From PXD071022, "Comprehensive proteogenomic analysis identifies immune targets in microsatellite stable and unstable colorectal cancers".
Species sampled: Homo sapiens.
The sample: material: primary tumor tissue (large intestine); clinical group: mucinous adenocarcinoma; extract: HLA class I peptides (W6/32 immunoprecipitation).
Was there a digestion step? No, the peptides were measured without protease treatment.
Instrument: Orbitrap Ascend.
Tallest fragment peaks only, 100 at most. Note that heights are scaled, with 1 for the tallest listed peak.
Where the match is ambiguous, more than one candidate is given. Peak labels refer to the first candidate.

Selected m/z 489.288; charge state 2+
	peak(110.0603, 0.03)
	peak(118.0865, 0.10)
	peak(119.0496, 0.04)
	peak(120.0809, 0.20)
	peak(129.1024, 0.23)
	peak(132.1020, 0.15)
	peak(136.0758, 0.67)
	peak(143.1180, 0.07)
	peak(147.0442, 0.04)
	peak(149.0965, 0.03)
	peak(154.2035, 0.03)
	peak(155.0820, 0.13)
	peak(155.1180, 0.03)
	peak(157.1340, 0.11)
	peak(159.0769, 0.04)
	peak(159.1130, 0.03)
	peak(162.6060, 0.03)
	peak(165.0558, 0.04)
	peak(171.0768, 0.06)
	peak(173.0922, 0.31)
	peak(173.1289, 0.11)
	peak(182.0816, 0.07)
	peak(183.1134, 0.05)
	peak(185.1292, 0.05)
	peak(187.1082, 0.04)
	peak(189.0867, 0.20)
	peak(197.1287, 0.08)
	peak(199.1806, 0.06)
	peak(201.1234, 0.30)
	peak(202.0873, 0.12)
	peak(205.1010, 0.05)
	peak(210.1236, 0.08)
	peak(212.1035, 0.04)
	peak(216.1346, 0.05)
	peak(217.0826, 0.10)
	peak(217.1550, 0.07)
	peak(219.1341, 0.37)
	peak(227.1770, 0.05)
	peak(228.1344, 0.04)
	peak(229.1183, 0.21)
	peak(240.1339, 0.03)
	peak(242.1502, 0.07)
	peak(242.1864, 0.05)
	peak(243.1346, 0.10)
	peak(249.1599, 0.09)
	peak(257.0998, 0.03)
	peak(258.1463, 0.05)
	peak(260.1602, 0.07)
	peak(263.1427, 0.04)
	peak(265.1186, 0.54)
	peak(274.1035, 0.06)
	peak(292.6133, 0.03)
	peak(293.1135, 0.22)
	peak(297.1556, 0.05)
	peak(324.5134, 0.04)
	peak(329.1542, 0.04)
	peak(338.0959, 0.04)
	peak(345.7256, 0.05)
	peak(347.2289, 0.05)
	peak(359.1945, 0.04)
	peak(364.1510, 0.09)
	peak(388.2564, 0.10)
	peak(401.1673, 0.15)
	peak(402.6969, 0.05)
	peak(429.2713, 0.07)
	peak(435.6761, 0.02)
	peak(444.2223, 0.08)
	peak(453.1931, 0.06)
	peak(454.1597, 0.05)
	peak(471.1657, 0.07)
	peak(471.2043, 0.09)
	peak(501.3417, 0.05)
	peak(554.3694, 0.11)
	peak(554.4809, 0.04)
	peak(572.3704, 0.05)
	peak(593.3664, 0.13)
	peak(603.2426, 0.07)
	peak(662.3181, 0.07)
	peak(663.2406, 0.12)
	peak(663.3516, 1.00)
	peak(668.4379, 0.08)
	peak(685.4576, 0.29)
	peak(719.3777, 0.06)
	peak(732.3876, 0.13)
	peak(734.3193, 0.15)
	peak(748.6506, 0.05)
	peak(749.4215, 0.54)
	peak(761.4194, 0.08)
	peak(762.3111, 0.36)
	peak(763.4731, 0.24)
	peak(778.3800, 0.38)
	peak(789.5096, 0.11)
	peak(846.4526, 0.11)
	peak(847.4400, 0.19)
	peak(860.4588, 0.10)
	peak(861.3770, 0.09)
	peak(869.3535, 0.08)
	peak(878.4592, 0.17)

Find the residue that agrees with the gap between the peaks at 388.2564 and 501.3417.
Peak-to-peak difference 113.0853; matches leucine or isoleucine (L/I), residue mass 113.0841.

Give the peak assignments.
y1 +I = 132.10 | y2 +Q = 260.16 | y3 +K = 388.26 | y4 +L = 501.34 | y6 +AL = 685.46 | b2 +YE = 293.11 | b3 +A = 364.15 | y2-H2O = 242.15 | y2-NH3 = 243.13 | y6-NH3 = 668.44 | a2 = 265.12 | immonium Y = 136.08

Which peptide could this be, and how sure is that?
1. YEALLKQI, 99%
Likely interfering peptide: SEGIFVSKI [z=2] - b2 = 217.08 | b3 = 274.10 | y3 = 347.23 | y5 = 593.37 | y7 = 763.47